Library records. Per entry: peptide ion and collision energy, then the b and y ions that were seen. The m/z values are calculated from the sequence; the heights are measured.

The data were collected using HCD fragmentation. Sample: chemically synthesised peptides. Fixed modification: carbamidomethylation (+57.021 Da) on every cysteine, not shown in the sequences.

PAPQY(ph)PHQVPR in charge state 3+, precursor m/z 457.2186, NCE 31
169.0972 22 b2
175.1190 21 y1
272.1717 25 y2
318.6824 6 y5++
367.2088 3 y6++
371.2401 13 y3
488.7237 7 y7++
499.2987 13 y4
552.7529 6 y8++
601.2794 100 y9++
636.3576 7 y5
636.7979 12 y10++
733.4104 45 y6
976.4401 17 y7

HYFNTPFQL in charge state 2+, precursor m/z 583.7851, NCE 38
132.1019 21 y1
260.1605 15 y2
281.6241 3 b4++
301.1295 100 b2
332.1479 4 b5++
407.2289 1 y3
448.1979 30 b3
504.2816 4 y4
562.2408 49 b4
663.2885 84 b5
760.3413 3 b6
907.4097 7 b7

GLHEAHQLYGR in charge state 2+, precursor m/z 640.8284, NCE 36
171.1128 2 b2
175.1190 12 y1
232.1404 12 y2
308.1717 63 b3
387.2063 7 y6++
395.2037 17 y3
422.7249 5 y7++
437.2143 27 b4
443.7301 4 b8++
487.2462 5 y8++
508.2878 18 y4
555.7756 45 y9++
612.3176 3 y10++
636.3464 30 y5
645.3104 6 b6
773.4053 65 y6
844.4424 100 y7
886.4530 3 b8
973.4850 96 y8
1110.5439 9 y9

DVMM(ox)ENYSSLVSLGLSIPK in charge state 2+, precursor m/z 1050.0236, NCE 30
147.1128 9 y1
215.1026 20 b2
244.1656 100 y2
346.1431 24 b3
357.2496 12 y3
444.2816 18 y4
493.1785 13 b4
557.3657 3 y5
614.3872 37 y6
622.2211 11 b5
727.4713 15 y7
736.2640 11 b6
814.5033 61 y8
899.3274 24 b7
913.5717 32 y9
1026.6558 14 y10
1073.3915 4 b9
1113.6877 29 y11
1200.7198 55 y12
1363.7832 22 y13
1477.8260 18 y14
1606.8687 14 y15

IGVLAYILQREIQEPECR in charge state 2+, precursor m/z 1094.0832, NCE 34
171.1128 6 b2
175.1190 27 y1
270.1812 30 b3
335.1496 74 y2
383.2653 7 b4
454.3024 9 b5
464.1922 2 y3
561.2449 100 y4
617.3657 19 b6
672.8199 3 y10++
685.4138 2 b12++
690.2875 10 y5
729.3619 2 y11++
730.4498 8 b7
785.9039 4 y12++
818.3461 8 y6
843.5339 2 b8
867.4356 3 y13++
902.9542 4 y14++
931.4302 16 y7
959.4962 2 y15++
1009.0304 3 y16++
1037.5411 4 y17++
1060.4728 12 y8
1127.6935 6 b10
1256.7361 6 b11
1369.8202 6 b12
1497.8788 10 b13
1626.9214 44 b14
1853.0167 16 b16

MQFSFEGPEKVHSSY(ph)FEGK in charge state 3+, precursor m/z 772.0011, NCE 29
147.1128 3 y1
204.1343 16 y2
260.1064 100 b2
333.1768 3 y3
407.1747 17 b3
480.2453 6 y4
494.2068 3 b4
517.7026 3 y8++
744.3320 9 y12++
837.3640 14 y14++
897.3390 20 y7
910.8982 25 y15++
954.4142 47 y16++
1027.9484 79 y17++
1034.3979 14 y8
1133.4663 7 y9